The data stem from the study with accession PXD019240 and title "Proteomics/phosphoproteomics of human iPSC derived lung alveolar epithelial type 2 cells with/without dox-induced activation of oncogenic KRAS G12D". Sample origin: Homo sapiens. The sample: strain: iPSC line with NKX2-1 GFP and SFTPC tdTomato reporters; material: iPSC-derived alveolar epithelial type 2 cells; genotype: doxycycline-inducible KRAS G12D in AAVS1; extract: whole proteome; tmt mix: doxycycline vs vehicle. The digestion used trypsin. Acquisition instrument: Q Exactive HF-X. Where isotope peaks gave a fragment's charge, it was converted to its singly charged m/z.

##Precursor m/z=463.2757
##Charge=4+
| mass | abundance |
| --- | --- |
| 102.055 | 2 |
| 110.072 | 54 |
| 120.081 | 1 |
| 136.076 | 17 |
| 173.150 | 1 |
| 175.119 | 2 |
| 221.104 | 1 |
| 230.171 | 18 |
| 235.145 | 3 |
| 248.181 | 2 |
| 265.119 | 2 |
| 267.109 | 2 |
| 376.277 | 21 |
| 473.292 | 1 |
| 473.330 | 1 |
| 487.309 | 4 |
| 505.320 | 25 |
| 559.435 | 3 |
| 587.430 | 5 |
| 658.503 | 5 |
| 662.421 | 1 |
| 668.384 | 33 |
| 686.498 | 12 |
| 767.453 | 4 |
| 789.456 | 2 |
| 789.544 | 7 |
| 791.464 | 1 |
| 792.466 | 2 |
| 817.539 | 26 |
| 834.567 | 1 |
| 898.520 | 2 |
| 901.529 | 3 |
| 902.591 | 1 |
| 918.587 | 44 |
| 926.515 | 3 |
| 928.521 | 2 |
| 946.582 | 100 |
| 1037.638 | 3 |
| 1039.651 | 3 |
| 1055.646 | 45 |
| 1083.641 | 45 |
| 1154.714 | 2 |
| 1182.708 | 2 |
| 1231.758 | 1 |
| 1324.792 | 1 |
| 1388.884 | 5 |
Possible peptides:
  (tmt)-K(tmt)VMEHVYEK(tmt)	99%
Chemical formula: C76[13C]12H143N16[15N]3O21S
Theoretical neutral mass: 1849.0740 Da
Precursor error: -0.2 ppm
Explained intensity: 91%
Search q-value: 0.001
Protein match: WD repeat-containing protein 48 (WDR48, Q8TAF3)
Residues: 595-603
Order not fixed by the main ion series: none
What each peak is: b4 at 946.582 | immonium H at 110.072 | b5 at 1083.641 | a5 at 1055.646 | a4 at 918.587 | y3 at 668.384 | b3 at 817.539 | y2 at 505.320 | y1 at 376.277 | tag ion at 230.171 | immonium Y at 136.076 | b2 at 686.498 | a3 at 789.544 | b1 at 587.430 | a2 at 658.503 | y2-H2O at 487.309 | y4 at 767.453 | a1 at 559.435 | immonium E at 102.055 | a6 at 1154.714 | b6 at 1182.708 | int(EH) at 267.109